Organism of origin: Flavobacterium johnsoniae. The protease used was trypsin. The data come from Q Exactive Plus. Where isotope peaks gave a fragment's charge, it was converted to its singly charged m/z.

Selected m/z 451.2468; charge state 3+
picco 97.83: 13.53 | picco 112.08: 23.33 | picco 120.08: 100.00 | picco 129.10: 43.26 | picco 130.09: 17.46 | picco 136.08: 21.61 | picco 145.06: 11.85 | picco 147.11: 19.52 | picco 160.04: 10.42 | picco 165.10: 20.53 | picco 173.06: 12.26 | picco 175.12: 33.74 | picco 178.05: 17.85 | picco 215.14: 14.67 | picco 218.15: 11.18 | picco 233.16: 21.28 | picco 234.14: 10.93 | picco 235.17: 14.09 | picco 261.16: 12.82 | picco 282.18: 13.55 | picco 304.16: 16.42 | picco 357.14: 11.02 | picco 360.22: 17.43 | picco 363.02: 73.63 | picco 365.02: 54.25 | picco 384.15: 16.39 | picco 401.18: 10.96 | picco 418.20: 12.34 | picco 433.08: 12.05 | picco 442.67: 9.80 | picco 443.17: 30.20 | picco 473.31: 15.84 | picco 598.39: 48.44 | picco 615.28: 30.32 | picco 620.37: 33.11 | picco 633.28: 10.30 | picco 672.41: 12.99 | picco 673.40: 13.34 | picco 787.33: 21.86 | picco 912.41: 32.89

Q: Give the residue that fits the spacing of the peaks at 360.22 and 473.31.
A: The step is 113.09; leucine or isoleucine (L/I) has residue mass 113.08 and matches it.

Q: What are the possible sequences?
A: EKPDYVFLAAAK
Match confidence: 99%
Other candidates: none

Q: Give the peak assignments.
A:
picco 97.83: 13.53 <?> | picco 112.08: 23.33 <?> | picco 120.08: 100.00 <F immonium> | picco 129.10: 43.26 <y1-H2O> | picco 130.09: 17.46 <y1-NH3> | picco 136.08: 21.61 <Y immonium> | picco 145.06: 11.85 <?> | picco 147.11: 19.52 <y1> | picco 160.04: 10.42 <?> | picco 165.10: 20.53 <?> | picco 173.06: 12.26 <?> | picco 175.12: 33.74 <?> | picco 178.05: 17.85 <?> | picco 215.14: 14.67 <?> | picco 218.15: 11.18 <y2> | picco 233.16: 21.28 <?> | picco 234.14: 10.93 <?> | picco 235.17: 14.09 <?> | picco 261.16: 12.82 <?> | picco 282.18: 13.55 <?> | picco 304.16: 16.42 <?> | picco 357.14: 11.02 <?> | picco 360.22: 17.43 <y4> | picco 363.02: 73.63 <?> | picco 365.02: 54.25 <?> | picco 384.15: 16.39 <?> | picco 401.18: 10.96 <?> | picco 418.20: 12.34 <?> | picco 433.08: 12.05 <?> | picco 442.67: 9.80 <?> | picco 443.17: 30.20 <?> | picco 473.31: 15.84 <y5> | picco 598.39: 48.44 <?> | picco 615.28: 30.32 <b5-H2O> | picco 620.37: 33.11 <y6> | picco 633.28: 10.30 <b5> | picco 672.41: 12.99 <?> | picco 673.40: 13.34 <?> | picco 787.33: 21.86 <?> | picco 912.41: 32.89 <?>

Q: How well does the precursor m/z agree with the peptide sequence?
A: Against the calculated m/z of 451.2467, the error is +0.2 ppm.

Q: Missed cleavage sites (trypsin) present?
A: Missed sites: 0.

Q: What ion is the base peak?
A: m/z 120.08 is assigned as F immonium, that is, the immonium ion of phenylalanine.